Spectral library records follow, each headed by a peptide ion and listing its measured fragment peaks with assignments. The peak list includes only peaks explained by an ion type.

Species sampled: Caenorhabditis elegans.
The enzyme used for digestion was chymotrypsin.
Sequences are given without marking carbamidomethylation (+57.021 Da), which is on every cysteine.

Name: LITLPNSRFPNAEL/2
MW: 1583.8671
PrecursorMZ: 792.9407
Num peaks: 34
173.092 1 int AE-CO
187.144 7 int IT-CO
197.129 3 int IT-H2O
199.181 24 a2
201.087 2 int AE
212.103 3 int PN
215.139 5 int IT
227.176 21 b2
243.134 3 y2-H2O
245.130 1 int FP
283.140 2 int PNA
310.213 22 b3-H2O
328.223 17 b3
412.184 2 int PNAE
423.297 3 b4-H2O
455.237 3 int PNSR
543.278 3 y5
572.792 2 y10++
602.304 3 int PNSRF
690.348 1 y6
846.449 2 y7
895.535 2 b8
933.481 4 y8
1014.610 3 a9
1042.599 2 b9
1047.522 4 y9
1126.570 3 y10-H2O
1127.551 6 y10-NH3
1144.574 100 y10
1257.660 9 y11
1340.706 1 y12-H2O
1341.680 1 y12-NH3
1358.706 25 y12
1471.795 2 y13
Reliability: 99%

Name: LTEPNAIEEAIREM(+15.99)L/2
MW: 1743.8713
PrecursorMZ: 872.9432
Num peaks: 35
184.108 7 int PN-CO
186.087 6 int NA
187.144 12 a2
197.129 49 b2-H2O
199.108 5 int EP-CO
212.103 40 int PN
215.139 13 b2
227.103 8 int EP
283.141 67 int PNA
326.171 11 b3-H2O
396.225 19 int PNAI
412.184 6 int EPNA
500.283 14 y4-CH4SO
525.269 8 int PNAIE
564.282 18 y4
613.367 11 y5-CH4SO
626.316 9 b6
677.366 12 y5
684.407 11 y6-CH4SO
701.355 10 y12++
748.403 25 y6
813.448 25 y7-CH4SO
877.446 38 y7
942.490 79 y8-CH4SO
988.478 15 y8-H2O
1006.488 100 y8
1055.573 57 y9-CH4SO
1119.571 46 y9
1126.612 33 y10-CH4SO
1190.609 34 y10
1240.652 16 y11-CH4SO
1304.655 23 y11
1337.707 91 b12
1401.706 45 y12
1466.749 10 b13
Reliability: 99%